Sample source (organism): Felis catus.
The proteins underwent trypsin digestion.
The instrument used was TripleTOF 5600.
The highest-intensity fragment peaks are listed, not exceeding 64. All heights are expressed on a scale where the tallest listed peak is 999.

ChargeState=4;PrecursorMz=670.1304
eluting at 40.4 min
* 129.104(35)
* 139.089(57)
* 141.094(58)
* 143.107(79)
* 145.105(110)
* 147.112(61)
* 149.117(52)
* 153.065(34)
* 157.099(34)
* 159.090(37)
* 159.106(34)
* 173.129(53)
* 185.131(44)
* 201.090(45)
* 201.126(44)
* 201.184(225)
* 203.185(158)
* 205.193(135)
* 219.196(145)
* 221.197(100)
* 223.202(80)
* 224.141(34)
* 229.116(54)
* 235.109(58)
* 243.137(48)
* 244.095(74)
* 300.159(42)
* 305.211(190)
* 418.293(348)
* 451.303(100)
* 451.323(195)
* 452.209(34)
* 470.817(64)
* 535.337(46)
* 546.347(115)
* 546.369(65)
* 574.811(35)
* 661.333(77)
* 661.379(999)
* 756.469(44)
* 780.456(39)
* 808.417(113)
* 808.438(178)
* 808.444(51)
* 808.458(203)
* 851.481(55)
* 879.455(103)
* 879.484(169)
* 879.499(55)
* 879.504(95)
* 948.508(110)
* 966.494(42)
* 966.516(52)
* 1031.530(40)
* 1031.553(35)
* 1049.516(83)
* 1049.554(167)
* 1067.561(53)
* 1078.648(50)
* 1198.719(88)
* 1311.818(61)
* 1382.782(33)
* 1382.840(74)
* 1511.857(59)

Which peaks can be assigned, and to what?
451.323 (y1 +K[iTRAQ8plex]); 470.817 (y3(2+) +GK[iTRAQ8plex]); 535.337 (y4(2+) +E); 1198.719 (y5 +E); 1311.818 (y6 +L); 1382.840 (y7 +A); 1511.857 (y8 +E); 418.293 (b1 +[iTRAQ8plex]-L); 546.347 (b2 +Q); 661.379 (b3 +D); 808.444 (b4 +F); 879.484 (b5 +A); 966.516 (b6 +S); 1067.561 (b7 +T); 948.508 (b6-H2O); 1049.554 (b7-H2O); 780.456 (a4); 229.116 (int(VE)); 305.211 (intact tag)

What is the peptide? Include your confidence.
1. [iTRAQ8plex]-LQDFASTVEALEEGK[iTRAQ8plex]K[iTRAQ8plex], high, 99%